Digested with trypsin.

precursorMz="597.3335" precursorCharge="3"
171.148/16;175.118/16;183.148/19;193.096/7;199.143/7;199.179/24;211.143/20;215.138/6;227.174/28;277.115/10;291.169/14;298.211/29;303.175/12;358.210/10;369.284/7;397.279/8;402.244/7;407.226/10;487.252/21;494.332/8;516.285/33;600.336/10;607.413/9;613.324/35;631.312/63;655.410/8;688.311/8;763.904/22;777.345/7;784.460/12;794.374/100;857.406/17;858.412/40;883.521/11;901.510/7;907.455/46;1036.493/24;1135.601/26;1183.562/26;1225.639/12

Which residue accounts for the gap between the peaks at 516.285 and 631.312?
The residue matching the gap of 115.027 is aspartate (D), residue mass 115.027.

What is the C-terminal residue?
Arginine (R).

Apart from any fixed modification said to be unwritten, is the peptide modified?
The answer is no.

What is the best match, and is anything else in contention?
LLAVPLFELYDNVQR
How sure: confident
Runners-up: nothing close

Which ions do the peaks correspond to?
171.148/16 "none";175.118/16 "y1";183.148/19 "internal-PL-CO";193.096/7 "none";199.143/7 "none";199.179/24 "a2";211.143/20 "internal-PL";215.138/6 "none";227.174/28 "b2";277.115/10 "internal-FE";291.169/14 "none";298.211/29 "b3";303.175/12 "y2";358.210/10 "internal-PLF";369.284/7 "a4";397.279/8 "b4";402.244/7 "y3";407.226/10 "none";487.252/21 "internal-PLFE";494.332/8 "b5";516.285/33 "y4";600.336/10 "internal-PLFEL";607.413/9 "b6";613.324/35 "none";631.312/63 "y5";655.410/8 "none";688.311/8 "none";763.904/22 "none";777.345/7 "y6-NH3";784.460/12 "none";794.374/100 "y6";857.406/17 "none";858.412/40 "none";883.521/11 "b8";901.510/7 "none";907.455/46 "y7";1036.493/24 "y8";1135.601/26 "none";1183.562/26 "y9";1225.639/12 "none"

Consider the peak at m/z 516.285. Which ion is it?
That's y4 at m/z 516.285, in other words the last 4 residues (NVQR), charge 1+.

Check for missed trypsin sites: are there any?
No missed cleavages.

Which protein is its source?
Pre-mRNA cleavage factor Im 25 kDa subunit 2 (CFIS2, Q8GXS3), residues 164 to 178 (not unique: other genes encoding it, 2).